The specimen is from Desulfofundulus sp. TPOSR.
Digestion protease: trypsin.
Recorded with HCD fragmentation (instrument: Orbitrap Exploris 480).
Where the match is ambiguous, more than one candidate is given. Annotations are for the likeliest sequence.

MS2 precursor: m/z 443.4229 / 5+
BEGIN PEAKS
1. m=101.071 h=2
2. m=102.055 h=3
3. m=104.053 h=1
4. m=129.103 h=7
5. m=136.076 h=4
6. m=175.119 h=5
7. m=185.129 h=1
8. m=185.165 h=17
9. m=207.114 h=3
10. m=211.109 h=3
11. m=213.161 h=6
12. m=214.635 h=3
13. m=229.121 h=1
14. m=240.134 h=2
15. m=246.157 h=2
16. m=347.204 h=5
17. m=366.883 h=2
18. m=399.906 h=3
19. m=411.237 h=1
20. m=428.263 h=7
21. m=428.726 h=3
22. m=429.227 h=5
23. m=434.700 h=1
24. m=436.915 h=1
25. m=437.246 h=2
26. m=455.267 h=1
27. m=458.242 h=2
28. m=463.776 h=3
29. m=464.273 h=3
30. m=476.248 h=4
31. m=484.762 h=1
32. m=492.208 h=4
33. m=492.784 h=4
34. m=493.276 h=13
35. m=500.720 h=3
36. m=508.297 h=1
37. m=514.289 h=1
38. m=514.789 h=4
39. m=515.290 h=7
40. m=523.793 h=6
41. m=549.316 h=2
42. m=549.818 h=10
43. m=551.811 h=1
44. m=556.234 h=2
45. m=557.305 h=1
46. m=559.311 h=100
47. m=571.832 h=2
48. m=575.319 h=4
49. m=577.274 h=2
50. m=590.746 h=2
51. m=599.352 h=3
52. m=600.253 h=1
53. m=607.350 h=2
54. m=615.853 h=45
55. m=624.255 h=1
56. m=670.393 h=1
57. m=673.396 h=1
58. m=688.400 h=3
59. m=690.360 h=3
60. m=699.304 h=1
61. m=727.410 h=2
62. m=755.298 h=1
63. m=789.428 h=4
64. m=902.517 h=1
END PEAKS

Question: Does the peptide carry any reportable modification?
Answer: No, none to report.

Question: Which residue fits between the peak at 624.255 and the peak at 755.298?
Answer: The gap comes to 131.043. The residue that fits is methionine (M), residue mass 131.040.

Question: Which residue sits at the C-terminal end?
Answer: The residue is arginine (R).

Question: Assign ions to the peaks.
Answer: 615.85 y11^2, 347.20 y3, 175.12 y1, 492.21 b8^2, 136.08 imm Y, 476.25 y4, 575.32 y5, 207.11 a2, 464.27 y8-17^2, 688.40 y6, 102.06 imm E, 463.78 y8-18^2, 246.16 y2, 590.75 b10-18^2, 556.23 b9^2, 101.07 imm Q, 458.24 y4-18, 755.30 b6, 670.39 y6-18, 624.26 b5, 508.30 y9^2, 699.30 b12^2, 104.05 imm M, 434.70 b7^2, 551.81 y10^2, 557.31 y5-18

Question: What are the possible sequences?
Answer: AYDHHMLDQSAQKIVETAR
Confidence in the match: secure
Probable second peptide in the scan: VLAYRGEIPGVR [z=3] - 213.16 b2, 428.26 y4, 727.41 y7, 789.43 b7, 902.52 b8